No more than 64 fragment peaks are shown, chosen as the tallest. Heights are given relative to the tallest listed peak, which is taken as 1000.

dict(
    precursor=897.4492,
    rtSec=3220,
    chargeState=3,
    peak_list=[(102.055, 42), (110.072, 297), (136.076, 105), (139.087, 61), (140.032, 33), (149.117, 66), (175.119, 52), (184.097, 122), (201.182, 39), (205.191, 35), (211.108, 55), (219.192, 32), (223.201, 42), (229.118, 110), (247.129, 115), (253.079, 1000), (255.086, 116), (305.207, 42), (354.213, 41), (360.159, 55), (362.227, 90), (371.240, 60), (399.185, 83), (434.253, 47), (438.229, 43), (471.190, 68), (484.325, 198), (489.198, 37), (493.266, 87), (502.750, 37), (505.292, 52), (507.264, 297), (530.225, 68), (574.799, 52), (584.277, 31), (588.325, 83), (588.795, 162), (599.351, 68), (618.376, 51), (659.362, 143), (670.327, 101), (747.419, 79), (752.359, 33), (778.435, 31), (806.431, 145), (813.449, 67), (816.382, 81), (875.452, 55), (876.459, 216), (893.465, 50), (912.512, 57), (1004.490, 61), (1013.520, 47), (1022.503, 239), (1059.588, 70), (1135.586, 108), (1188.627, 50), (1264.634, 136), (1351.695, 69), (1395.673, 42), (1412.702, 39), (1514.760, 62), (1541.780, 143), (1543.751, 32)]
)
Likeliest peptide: [iTRAQ8plex]-EAIEEHYYYEFVVDDIPVR
Match confidence: 99%
Monoisotopic mass: 2689.3219 Da | Precursor mass error: +1.5 ppm | Explained intensity: 38% | Cleavages seen: 16 of 18 | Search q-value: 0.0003 | Source protein: Transmembrane 9 superfamily member (C7M84_015970, A0A3R7LXS3) | Order not shown by the fragments: V13-D14, P17-V18
Ions assigned: 102.055: imm. E, 110.072: imm. H, 136.076: imm. Y, 175.119: y1, 354.213: y3-NH3, 371.240: y3, 434.253: b1, 484.325: y4, 505.292: b2, 507.264: b6++, 588.795: b7++, 599.351: y5, 618.376: b3, 670.327: b8++, 747.419: b4, 813.449: y7, 816.382: b10++, 876.459: b5, 912.512: y8, 1013.520: b6, 1059.588: y9, 1188.627: y10, 1351.695: y11, 1514.760: y12

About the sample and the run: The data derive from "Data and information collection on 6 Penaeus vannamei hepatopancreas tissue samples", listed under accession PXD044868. The sample under study is from Penaeus vannamei. Recorded for this sample: material: hepatopancreas; treatment: white spot syndrome virus infection; time: 12 h post infection. Cleavage enzyme: trypsin. Instrument of acquisition: Q Exactive HF.